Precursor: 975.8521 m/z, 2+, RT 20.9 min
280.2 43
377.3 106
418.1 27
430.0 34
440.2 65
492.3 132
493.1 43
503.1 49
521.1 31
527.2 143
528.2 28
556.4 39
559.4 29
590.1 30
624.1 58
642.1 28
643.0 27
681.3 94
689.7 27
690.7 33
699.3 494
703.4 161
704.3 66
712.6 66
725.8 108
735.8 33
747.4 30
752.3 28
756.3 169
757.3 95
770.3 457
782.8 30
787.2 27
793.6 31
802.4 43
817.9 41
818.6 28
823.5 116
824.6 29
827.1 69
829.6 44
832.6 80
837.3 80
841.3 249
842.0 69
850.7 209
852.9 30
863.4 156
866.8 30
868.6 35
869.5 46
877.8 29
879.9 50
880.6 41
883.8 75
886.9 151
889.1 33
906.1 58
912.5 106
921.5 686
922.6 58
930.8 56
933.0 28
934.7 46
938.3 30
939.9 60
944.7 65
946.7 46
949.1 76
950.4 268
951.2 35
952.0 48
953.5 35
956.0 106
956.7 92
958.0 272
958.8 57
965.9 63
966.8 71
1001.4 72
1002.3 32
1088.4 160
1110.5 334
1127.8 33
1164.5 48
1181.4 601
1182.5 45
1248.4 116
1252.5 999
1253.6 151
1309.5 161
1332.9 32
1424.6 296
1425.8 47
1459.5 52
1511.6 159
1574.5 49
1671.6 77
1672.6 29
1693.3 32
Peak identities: 280.2 y(2), 440.2 y(3), 527.2 y(4), 642.1 y(5), 699.3 y(6), 770.3 y(7), 841.3 y(8), 1001.4 y(9), 1088.4 y(10), 1248.4 y(11), 1459.5 y(13), 1574.5 y(14), 377.3 b(1), 492.3 b(2), 703.4 b(4), 863.4 b(5), 950.4 b(6), 1110.5 b(7), 1181.4 b(8), 1252.5 b(9), 1309.5 b(10), 1424.6 b(11), 1511.6 b(12), 1671.6 b(13), 681.3 y(6)-H2O, 752.3 y(7)-H2O, 1164.5 b(8)-NH3, 493.1 b(2) iso1, 528.2 y(4) iso1, 704.3 b(4) iso1, 951.2 b(6) iso1, 1002.3 y(9) iso1, 1182.5 b(8) iso1, 1253.6 b(9) iso1, 1672.6 b(13) iso1
Ranked matches:
1. [+229.1629]-M[+15.9949]DPNC[+57.0215]SC[+57.0215]AAGDSC[+57.0215]TC[+57.0215] - 99%
PTMs: a TMT 6/10/11-plex tag on the N-terminus, oxidation on M1, carbamidomethylation on C5, carbamidomethylation on C7, carbamidomethylation on C13 and carbamidomethylation on C15 | Molecular formula: C68[13C]4H116N21[15N]O31S5 | Bonds covered: 12 of 14 | Species: Homo sapiens | Peptide ends: one end was not made by the enzyme

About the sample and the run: This one is from Homo sapiens. Experimental condition: fraction: 5. The protein sample was treated with trypsin for digestion. These are CID spectra acquired on Orbitrap Fusion Lumos. Low-resolution MS/MS; allow 0.5 m/z on fragment masses.